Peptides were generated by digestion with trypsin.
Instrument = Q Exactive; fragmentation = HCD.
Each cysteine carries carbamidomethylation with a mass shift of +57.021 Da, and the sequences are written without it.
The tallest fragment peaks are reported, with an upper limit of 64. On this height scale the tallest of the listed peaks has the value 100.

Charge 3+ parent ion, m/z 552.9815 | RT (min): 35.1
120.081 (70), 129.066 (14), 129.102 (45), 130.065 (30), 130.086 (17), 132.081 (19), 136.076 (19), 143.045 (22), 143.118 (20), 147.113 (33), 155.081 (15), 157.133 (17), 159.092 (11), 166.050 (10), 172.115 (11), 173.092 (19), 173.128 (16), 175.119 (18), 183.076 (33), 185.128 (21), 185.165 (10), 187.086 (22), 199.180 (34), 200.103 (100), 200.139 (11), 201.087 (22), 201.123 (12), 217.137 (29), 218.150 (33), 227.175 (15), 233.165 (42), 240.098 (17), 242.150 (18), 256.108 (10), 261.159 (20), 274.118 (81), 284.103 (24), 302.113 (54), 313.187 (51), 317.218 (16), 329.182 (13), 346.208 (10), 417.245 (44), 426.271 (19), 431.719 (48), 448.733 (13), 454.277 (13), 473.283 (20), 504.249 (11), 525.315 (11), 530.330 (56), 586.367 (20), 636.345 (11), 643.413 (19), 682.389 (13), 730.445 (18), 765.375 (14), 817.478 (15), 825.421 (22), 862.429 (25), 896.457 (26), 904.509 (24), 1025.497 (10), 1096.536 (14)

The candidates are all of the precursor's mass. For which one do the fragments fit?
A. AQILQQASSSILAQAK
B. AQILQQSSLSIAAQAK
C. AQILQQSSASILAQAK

Which one? A, AQILQQASSSILAQAK.

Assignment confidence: 0.99
Annotation: 129.10: y1-H2O+, 130.09: y1-NH3+, 147.11: y1+, 183.08: b2-NH3+, 200.10: b2+, 200.14: y2-H2O+, 201.12: y2-NH3+, 218.15: y2+, 313.19: b3+, 329.18: y3-NH3+, 346.21: y3+, 417.25: y4+, 426.27: b4+, 530.33: y5+, 643.41: y6+, 682.39: b6+, 730.45: y7+, 817.48: y8+, 904.51: y9+
Further peaks fit a co-eluting peptide: DWFLAEAGDQAHVAK [z=3] - 302.11: b2+, 317.22: y3+, 454.28: y4+, 525.32: y5+, 825.42: y8+, 896.46: y9+, 1025.50: y10+, 1096.54: y11+